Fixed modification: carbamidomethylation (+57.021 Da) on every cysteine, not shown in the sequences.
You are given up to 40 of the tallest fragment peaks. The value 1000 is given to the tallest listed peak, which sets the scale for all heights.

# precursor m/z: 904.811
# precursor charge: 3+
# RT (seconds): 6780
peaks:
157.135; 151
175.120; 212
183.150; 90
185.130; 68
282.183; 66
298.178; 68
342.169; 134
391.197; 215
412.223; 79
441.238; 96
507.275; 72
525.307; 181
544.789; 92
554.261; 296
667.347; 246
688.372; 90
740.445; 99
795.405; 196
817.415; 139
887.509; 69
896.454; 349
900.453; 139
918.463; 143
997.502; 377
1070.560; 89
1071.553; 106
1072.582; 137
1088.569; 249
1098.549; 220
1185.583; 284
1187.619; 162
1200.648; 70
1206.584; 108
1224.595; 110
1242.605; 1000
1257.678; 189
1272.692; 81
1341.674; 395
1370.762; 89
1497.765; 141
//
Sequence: ALPLSNLYETLGVVGSTTTQLYTDR
ID confidence: confident
Molecular formula: C120H194N30O41
Calculated monoisotopic mass: 2711.4018 Da
Backbone bonds with an ion: 15 of 24
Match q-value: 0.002
Protein: Transforming growth factor-beta-induced protein ig-h3 (TGFBI, Q15582)
Protein positions: 100-124
Precursor neutral mass: 2711.411 Da
Termini: one end was not made by the enzyme
Order not shown by the fragments: A1-L2, L4-L11, T23-D24
Peak identities: 175.120 y1 +R, 391.197 y3 +TD, 554.261 y4 +Y, 667.347 y5 +L, 795.405 y6 +Q, 896.454 y7 +T, 997.502 y8 +T, 1098.549 y9 +T, 1185.583 y10 +S, 1242.605 y11 +G, 1341.674 y12 +V, 1497.765 y14 +GV, 185.130 b2 +AL, 282.183 b3 +P, 1272.692 b12, 1224.595 y11-H2O, 157.135 a2, 298.178 int PLS, 412.223 int PLSN, 525.307 int PLSNL, 688.372 int PLSNLY

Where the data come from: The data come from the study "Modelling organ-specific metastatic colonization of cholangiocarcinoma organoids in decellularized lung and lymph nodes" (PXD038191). Sample from Homo sapiens. Conditions of this sample: material: decellularized lung tissue. Digestion: trypsin. The peptide ions were fragmented by HCD; the mass spectrometer was Orbitrap Fusion Lumos.